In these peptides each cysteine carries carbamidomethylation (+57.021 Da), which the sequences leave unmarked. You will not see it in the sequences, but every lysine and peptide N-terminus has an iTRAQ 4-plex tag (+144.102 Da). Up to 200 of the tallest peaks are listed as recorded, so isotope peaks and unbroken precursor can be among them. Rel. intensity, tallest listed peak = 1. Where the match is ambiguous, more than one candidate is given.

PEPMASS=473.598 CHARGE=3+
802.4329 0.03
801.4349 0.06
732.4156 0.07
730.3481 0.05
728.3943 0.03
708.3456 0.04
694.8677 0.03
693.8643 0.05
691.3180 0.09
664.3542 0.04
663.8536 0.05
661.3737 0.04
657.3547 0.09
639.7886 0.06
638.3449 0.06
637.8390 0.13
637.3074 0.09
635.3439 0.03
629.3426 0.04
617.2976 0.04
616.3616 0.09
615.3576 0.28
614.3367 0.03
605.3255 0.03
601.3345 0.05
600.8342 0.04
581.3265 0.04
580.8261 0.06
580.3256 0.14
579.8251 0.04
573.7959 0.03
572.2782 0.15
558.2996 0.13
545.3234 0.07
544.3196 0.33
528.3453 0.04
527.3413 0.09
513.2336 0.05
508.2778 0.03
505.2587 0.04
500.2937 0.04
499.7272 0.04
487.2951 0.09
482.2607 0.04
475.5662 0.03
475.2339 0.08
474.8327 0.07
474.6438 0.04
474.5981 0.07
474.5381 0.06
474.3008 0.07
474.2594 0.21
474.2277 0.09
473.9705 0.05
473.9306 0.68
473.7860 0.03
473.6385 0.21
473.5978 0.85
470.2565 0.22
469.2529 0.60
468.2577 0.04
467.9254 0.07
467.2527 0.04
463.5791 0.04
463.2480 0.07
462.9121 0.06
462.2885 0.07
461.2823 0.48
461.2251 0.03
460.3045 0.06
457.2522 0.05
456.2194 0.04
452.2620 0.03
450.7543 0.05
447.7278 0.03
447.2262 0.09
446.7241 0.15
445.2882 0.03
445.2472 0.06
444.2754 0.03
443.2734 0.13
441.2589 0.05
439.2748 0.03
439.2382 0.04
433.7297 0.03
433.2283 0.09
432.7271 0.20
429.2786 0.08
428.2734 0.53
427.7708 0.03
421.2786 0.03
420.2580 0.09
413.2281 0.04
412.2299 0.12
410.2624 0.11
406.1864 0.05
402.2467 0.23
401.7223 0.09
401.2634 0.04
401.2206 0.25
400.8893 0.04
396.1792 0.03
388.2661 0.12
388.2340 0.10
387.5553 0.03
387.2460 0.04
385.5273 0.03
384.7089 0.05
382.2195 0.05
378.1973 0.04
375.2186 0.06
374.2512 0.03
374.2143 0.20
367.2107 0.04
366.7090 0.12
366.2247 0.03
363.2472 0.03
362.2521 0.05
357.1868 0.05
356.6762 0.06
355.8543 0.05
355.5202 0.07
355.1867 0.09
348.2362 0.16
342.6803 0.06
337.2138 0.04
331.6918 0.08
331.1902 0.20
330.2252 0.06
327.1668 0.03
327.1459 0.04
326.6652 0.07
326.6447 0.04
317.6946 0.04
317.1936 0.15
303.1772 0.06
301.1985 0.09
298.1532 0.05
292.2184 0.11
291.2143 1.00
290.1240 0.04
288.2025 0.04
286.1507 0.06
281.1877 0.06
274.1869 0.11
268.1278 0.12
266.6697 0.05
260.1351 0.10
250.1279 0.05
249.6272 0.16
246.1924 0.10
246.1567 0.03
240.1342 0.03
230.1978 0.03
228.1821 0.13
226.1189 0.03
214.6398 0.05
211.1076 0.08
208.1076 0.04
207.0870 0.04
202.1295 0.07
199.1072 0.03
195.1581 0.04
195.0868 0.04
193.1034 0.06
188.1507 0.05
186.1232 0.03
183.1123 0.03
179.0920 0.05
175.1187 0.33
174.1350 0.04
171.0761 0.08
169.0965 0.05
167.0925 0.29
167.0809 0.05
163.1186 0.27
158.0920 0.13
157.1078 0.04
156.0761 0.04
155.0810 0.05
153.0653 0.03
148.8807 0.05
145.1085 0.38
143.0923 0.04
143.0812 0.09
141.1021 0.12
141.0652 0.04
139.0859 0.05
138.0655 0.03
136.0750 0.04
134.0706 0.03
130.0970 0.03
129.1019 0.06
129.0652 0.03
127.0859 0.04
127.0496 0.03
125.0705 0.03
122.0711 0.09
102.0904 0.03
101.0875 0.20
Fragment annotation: 145.1085 [cleaved tag], 214.6398 [y2++], 260.1351 [b1+], 266.6697 [b2++], 274.1869 [y1-NH3+], 291.2143 [y1+], 292.2184 [y1+ 13C], 331.1902 [b3++], 331.6918 [b3++ 13C], 366.7090 [b4++], 367.2107 [b4++ 13C], 410.2624 [y2-H2O+], 428.2734 [y2+], 429.2786 [y2+ 13C], 446.7241 [b5++], 447.2262 [b5++ 13C], 447.7278 [b5++ 13C2], 467.9254 [parent-NH3+++], 468.2577 [parent-NH3+++ 13C], 473.5978 [parent+++], 473.9306 [parent+++ 13C], 527.3413 [y3+], 528.3453 [y3+ 13C], 580.3256 [y7++], 580.8261 [y7++ 13C], 581.3265 [y7++ 13C2], 661.3737 [b3+], 732.4156 [b4+]
Ranking:
1. DKEACVHK	very strong
Modified residues: only the fixed ones
Formula: C52[13C]9H103N16[15N]3O17S
Monoisotopic mass: 1417.7713 Da
Bonds covered: 7 of 7
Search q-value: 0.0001
Order taken from the database: none

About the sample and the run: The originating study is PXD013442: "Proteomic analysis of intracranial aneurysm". Origin (species): Homo sapiens. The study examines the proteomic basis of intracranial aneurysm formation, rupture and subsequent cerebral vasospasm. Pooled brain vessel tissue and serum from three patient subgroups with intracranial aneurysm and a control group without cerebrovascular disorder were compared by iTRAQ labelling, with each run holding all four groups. Sample conditions: material: brain vessel tissue; groups in itraq mix: control and three intracranial aneurysm subgroups (pooled). The peptides result from digestion with trypsin. Which instrument and fragmentation? LTQ Orbitrap and HCD.